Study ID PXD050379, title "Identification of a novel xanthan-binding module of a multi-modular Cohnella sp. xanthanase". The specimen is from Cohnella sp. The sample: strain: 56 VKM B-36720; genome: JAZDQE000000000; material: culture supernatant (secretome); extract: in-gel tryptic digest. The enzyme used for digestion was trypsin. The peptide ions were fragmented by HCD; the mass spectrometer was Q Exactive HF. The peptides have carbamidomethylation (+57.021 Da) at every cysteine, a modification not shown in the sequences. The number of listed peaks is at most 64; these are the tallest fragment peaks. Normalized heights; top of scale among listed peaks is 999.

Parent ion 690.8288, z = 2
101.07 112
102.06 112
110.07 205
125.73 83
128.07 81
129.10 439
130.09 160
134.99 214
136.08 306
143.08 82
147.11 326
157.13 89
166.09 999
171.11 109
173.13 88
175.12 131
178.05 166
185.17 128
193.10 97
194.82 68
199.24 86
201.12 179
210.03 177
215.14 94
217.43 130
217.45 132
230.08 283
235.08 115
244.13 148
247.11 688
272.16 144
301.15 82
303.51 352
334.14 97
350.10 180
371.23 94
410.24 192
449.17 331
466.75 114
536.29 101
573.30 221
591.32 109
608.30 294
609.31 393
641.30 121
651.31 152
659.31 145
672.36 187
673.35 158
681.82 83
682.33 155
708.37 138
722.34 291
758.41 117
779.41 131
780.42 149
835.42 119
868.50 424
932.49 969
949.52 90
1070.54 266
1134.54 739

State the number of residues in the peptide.
Residues: 12.

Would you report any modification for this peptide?
Yes; oxidation on M2 and oxidation on M9.

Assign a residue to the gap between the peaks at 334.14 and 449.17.
The interval measures 115.03 and matches aspartate (D), residue mass 115.03.

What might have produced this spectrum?
VM[Oxidation]SDPIADM[Oxidation]LTR (0.99)

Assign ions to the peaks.
932.49 y8
1134.54 y10
247.11 b2
449.17 b4
722.34 y6
350.10 int(M[Oxidation]SD)
682.33 precursor-NH3++
651.31 y5
659.31 b6
175.12 y1
641.30 y11++
835.42 y7
466.75 y8++
536.29 y4
334.14 b3
371.23 y3-H2O
681.82 precursor-H2O++

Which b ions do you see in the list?
b2, b3, b4 and b6.

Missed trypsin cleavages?
Zero.